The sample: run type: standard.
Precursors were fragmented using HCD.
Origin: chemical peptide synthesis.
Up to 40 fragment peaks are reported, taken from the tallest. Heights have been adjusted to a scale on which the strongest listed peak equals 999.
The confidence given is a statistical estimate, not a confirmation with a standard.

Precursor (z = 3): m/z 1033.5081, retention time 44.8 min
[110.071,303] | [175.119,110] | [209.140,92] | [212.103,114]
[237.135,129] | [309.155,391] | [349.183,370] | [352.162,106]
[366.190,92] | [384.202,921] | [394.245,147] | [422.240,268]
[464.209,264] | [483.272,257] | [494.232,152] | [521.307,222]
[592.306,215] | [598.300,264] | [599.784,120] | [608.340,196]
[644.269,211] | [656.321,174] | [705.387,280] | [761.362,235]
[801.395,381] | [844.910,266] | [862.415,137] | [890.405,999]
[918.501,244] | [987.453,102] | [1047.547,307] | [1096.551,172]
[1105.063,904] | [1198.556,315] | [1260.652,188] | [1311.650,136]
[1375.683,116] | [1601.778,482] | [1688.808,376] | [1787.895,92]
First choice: VFHVDYEPPNIVSPEDNVENVLKDSSR
Posterior probability: 0.99
Lower-ranked matches: none close
Precursor mass error: +1.0 ppm | Bonds covered: 19 of 26 | Stretches of unproven order: V1-H3, P9-N10, P14-E15, N17-V18, N20-V21
Ions assigned: 110.071 imm. H; 175.119 y1; 209.140 int HV-CO; 212.103 int PN; 237.135 int HV; 309.155 int PPN; 349.183 y3; 352.162 int HVD; 366.190 b3-H2O; 384.202 b3; 422.240 int PPNI; 464.209 y4; 483.272 b4; 494.232 b8++; 521.307 int PPNIV; 592.306 y5; 598.300 b5; 599.784 b10++; 608.340 int PPNIVS; 656.321 b11++; 705.387 y6; 761.362 b6; 801.395 y14++; 844.910 y15++; 862.415 b15++; 890.405 b7; 918.501 y8; 987.453 b8; 1047.547 y9; 1096.551 y20-NH3++; 1105.063 y20++; 1198.556 b10; 1260.652 y11; 1311.650 b11; 1375.683 y12; 1601.778 y14; 1688.808 y15; 1787.895 y16